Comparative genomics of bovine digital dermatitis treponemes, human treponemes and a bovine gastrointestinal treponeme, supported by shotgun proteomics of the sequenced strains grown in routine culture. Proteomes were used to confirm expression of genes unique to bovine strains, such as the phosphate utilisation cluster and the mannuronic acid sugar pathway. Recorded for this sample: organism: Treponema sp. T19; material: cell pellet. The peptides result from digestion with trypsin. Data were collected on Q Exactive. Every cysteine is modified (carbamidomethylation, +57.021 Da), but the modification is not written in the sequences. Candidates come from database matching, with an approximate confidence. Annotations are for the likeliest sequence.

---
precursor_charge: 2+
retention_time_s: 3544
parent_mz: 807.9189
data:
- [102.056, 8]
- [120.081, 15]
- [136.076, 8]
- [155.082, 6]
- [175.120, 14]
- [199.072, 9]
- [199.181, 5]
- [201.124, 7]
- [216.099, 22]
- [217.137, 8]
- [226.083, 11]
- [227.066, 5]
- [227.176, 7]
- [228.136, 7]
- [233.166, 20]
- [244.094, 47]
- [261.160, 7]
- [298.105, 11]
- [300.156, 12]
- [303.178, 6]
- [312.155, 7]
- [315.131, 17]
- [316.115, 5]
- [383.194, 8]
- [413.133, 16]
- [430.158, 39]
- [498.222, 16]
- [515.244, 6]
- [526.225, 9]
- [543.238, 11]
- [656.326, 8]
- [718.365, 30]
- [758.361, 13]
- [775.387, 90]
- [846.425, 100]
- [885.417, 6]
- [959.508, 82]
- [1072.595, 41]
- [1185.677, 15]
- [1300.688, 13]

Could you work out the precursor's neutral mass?
With 1.00728 as the proton mass, (m/z − 1.00728) × 2 = 1613.823 Da.

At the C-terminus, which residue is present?
That is arginine (R).

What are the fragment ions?
imm E: 102.06
imm F: 120.08
internal GP: 155.08
y1: 175.12
internal LL-CO: 199.18
a2: 216.10
b2-H2O: 226.08
b2-NH3: 227.07
internal LL: 227.18
b2: 244.09
b3-NH3: 298.11
internal ADL: 300.16
y3: 303.18
b3: 315.13
internal EAD: 316.12
b4-NH3: 413.13
b4: 430.16
a5: 515.24
b5: 543.24
b6: 656.33
y7: 718.37
y8-NH3: 758.36
y8: 775.39
y9: 846.43
y10: 959.51
y11: 1072.60
y12: 1185.68

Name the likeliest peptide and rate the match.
{"NEADLLIAGPGFNAGR": 0.99}